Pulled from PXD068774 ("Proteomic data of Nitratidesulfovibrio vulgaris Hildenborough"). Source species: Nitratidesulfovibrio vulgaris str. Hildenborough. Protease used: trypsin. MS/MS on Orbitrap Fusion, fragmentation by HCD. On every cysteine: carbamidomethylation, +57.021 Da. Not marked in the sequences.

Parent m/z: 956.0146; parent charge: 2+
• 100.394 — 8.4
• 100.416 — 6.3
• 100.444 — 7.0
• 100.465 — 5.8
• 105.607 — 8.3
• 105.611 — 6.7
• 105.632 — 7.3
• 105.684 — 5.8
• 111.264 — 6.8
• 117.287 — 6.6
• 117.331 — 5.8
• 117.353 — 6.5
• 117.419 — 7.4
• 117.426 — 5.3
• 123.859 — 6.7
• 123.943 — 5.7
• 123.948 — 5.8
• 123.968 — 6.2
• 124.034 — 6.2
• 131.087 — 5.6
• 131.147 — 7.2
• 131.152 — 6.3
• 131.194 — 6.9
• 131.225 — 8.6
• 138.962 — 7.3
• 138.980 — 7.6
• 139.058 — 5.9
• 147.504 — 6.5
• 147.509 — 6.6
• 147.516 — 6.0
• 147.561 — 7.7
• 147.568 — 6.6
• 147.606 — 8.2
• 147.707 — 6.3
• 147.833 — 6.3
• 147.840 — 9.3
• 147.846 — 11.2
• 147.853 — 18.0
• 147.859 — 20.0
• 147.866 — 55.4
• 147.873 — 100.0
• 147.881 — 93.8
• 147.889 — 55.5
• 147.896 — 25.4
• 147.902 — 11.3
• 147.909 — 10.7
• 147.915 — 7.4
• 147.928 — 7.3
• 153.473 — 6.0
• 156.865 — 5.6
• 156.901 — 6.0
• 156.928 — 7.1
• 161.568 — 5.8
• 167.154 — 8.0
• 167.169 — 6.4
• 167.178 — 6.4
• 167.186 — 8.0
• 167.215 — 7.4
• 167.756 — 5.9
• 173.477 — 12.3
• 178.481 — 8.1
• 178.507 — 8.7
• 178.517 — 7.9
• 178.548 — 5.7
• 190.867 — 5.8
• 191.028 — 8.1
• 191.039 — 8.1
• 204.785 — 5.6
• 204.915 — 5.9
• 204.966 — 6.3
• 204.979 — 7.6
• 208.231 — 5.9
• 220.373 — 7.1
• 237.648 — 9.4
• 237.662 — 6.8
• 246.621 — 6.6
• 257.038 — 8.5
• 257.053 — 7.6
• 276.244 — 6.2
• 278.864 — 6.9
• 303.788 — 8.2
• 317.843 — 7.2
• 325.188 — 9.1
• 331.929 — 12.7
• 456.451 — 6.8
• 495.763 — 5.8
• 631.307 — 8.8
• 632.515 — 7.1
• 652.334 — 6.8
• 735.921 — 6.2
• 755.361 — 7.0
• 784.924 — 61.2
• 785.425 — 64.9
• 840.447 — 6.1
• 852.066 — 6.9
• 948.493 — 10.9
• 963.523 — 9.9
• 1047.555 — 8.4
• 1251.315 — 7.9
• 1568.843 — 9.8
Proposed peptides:
1. LTQPPDLVVCDSQVVLK | 90%
Modified residues: only the fixed ones
Molecular formula: C84H143N21O27S
Calculated monoisotopic mass: 1910.0183 Da
Bond coverage: 4 of 16
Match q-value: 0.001
Taxon: Nitratidesulfovibrio vulgaris
Measured neutral mass: 1910.015 Da
Order not shown by the fragments: L1-Q3, P4-D6, L7-V8, C10-K17
Fragment annotation:
325.188,b3-H2O
652.334,b6
784.924,y14^2
785.425,y14^2 M+1
840.447,y15-NH3^2
948.493,y8
1047.555,y9
1568.843,y14